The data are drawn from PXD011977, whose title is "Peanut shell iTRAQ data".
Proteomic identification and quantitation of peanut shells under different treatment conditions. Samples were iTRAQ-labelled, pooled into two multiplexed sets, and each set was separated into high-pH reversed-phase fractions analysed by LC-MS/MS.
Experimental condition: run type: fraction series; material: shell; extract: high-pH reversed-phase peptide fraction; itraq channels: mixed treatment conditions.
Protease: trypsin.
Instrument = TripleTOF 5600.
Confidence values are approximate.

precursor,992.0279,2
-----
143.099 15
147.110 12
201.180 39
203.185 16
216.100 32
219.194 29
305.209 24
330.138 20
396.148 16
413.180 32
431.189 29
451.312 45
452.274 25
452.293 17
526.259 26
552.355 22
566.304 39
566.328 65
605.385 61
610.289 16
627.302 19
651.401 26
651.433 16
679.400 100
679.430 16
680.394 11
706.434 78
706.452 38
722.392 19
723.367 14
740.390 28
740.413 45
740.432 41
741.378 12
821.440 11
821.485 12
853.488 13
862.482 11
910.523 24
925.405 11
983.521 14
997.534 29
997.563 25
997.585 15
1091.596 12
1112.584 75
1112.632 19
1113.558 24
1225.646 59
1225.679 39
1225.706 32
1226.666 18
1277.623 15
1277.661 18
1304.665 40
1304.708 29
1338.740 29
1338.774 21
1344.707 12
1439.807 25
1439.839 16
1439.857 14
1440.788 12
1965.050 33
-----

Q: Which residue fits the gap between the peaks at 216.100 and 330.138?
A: Taking the difference yields 114.038, in agreement with asparagine (N), residue mass 114.043.

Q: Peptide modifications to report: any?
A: Yes, this peptide has an iTRAQ 8-plex tag on K16.

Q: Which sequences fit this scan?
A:
1. TNNTLTIIDSGIGMTK(itraq8) 0.99

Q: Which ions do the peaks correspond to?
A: b2 = 216.100, b3 = 330.138, b4-H2O = 413.180, b4 = 431.189, y1 = 451.312, b5-H2O = 526.259, y2 = 552.355, b6-H2O = 627.302, b7-H2O = 740.390, y4 = 740.432, b7-NH3 = 741.378, b8-H2O = 853.488, y6 = 910.523, precursor-NH3++ = 983.521, y7 = 997.563, y8 = 1112.584, b11-NH3 = 1113.558, b12-H2O = 1225.646, y9 = 1225.679, y10 = 1338.774, y11 = 1439.807